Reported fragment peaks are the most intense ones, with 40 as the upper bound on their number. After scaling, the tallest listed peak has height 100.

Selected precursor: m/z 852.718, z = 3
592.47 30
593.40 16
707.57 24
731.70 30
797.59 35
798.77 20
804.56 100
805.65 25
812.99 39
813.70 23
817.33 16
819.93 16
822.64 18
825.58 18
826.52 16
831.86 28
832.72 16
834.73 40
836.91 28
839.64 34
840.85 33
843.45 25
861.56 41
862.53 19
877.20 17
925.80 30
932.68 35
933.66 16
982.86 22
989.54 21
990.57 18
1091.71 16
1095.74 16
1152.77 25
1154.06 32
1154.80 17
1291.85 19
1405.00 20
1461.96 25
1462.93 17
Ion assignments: 592.47 is y5, 861.56 is y8, 932.68 is y9, 1095.74 is y10, 1152.77 is y11, 982.86 is y18^2, 1091.71 is b10, 1291.85 is b12, 1405.00 is b13, 1461.96 is b14, 731.70 is b14^2, 812.99 is b15^2, 839.64 is b16-H2O^2, 707.57 is y6 or b7, 804.56 is y7 or b8, 877.20 is y16^2 or b17^2, 925.80 is y17^2 or b18^2, 862.53 is y8 isotope, 933.66 is y9 isotope, 1462.93 is b14 isotope
Putative peptide: VDASGYNPTWEAIGYAGPDPNSM[+15.9949]K [high, 90%]
Elemental formula: C112H162N28O39S
Theoretical neutral mass: 2555.1275 Da
Matched intensity: 55%
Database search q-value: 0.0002
Observed mass: 2555.132 Da

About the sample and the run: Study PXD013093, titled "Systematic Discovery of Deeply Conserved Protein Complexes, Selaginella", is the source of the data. The sample was obtained from Selaginella moellendorffii. Sample conditions: run type: fraction series; material: green tissue; extract: native protein extract, size exclusion chromatography; fraction: SEC fraction 23. For digestion, trypsin was used. Mass spectrometer used: Orbitrap Fusion Lumos. Fragment m/z values are accurate only to about 0.5.